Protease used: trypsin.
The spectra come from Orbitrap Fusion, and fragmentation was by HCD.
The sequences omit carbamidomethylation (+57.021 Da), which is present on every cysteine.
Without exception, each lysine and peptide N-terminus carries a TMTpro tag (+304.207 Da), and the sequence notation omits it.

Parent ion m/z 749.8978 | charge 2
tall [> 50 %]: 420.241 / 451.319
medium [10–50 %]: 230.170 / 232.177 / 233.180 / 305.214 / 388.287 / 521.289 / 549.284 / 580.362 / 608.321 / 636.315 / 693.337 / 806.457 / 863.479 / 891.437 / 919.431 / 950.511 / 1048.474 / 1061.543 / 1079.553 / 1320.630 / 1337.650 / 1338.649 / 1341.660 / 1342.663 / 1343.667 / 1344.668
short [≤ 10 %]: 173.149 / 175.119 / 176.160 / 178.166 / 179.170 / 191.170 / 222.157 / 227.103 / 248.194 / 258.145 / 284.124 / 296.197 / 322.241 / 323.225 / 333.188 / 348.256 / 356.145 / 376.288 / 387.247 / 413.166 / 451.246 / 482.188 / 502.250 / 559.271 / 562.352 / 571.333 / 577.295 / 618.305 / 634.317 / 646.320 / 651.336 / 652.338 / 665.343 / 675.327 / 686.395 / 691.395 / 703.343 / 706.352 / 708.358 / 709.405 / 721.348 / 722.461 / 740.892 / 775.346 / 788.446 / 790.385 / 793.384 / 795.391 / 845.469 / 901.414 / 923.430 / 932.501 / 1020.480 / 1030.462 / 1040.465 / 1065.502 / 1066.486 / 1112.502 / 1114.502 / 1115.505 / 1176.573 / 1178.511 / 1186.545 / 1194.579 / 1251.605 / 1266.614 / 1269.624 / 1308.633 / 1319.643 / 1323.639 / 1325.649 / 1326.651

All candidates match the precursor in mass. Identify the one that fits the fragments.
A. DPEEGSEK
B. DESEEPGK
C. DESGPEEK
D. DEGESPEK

Choose C, DESGPEEK.

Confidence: 99%
What each peak is: PE internal 227.103, GPE internal 284.124, intact tag 305.214, PEE internal 356.145, GPEE internal 413.166, b1 420.241, y1 451.319, a2 521.289, b2 549.284, y2-H2O 562.352, y2 580.362, a3 608.321, b3-H2O 618.305, b3 636.315, a4 665.343, b4-H2O 675.327, y3-H2O 691.395, b4 693.337, y3 709.405, precursor-H2O 2+ 740.892, y4-H2O 788.446, b5 790.385, y4 806.457, y5-H2O 845.469, y5 863.479, a6 891.437, b6-H2O 901.414, b6 919.431, y6-H2O 932.501, y6 950.511, a7 1020.480, b7-H2O 1030.462, b7 1048.474, y7-H2O 1061.543, y7 1079.553